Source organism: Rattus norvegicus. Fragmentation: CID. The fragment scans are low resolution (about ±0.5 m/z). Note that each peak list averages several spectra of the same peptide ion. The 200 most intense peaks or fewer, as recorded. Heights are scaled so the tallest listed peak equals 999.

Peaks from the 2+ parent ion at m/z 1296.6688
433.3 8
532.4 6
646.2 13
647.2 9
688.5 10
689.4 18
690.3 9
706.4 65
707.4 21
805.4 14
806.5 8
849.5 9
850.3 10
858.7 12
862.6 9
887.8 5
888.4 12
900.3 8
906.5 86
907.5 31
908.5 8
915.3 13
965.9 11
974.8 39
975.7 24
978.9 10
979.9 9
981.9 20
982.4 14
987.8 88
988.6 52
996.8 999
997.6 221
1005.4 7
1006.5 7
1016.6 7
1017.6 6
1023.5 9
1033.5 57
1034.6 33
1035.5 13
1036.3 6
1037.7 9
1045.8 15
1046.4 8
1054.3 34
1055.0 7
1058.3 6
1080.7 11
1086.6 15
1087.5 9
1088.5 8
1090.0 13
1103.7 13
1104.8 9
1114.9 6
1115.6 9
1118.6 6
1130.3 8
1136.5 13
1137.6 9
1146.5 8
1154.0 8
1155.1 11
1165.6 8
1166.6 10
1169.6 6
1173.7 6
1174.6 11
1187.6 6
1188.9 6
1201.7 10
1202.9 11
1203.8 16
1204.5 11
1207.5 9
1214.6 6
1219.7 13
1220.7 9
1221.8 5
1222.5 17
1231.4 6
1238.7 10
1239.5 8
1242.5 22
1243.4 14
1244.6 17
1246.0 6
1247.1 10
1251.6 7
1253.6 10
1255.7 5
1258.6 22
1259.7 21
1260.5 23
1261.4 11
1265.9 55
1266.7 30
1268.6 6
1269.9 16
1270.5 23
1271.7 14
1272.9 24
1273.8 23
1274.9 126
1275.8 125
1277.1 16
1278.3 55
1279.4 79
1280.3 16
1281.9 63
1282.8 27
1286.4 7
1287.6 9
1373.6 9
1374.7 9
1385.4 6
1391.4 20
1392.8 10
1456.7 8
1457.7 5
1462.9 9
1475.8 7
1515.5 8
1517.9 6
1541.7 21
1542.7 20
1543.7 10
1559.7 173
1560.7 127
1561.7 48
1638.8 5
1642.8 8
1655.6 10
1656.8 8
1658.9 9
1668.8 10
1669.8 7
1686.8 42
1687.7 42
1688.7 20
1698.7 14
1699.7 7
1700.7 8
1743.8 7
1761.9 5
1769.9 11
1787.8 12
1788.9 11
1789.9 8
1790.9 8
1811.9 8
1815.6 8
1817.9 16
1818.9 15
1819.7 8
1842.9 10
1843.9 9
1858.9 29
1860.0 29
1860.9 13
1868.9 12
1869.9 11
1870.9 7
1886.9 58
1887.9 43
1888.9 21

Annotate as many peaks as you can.
  706.4 y6
  906.5 y8
  1559.7 y15
  996.8 y18++
  1033.5 b9
  1686.8 b16
  1886.9 b18
  1541.7 y15-H2O
  1270.5 b12-H2O
  1858.9 a18
  987.8 y18-H2O++ or y18-NH3++
  707.4 y6 isotope
  907.5 y8 isotope
  1034.6 b9 isotope
  1271.7 b12-H2O isotope
  1560.7 y15 isotope
  1687.7 b16 isotope
  1887.9 b18 isotope

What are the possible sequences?
VSVTVDYIRPASPATETVPAFSER [almost certain]

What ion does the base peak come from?
The peak at m/z 996.8 is the ion y18++, which here means the last 18 residues (YIRPASPATETVPAFSER), charge 2+.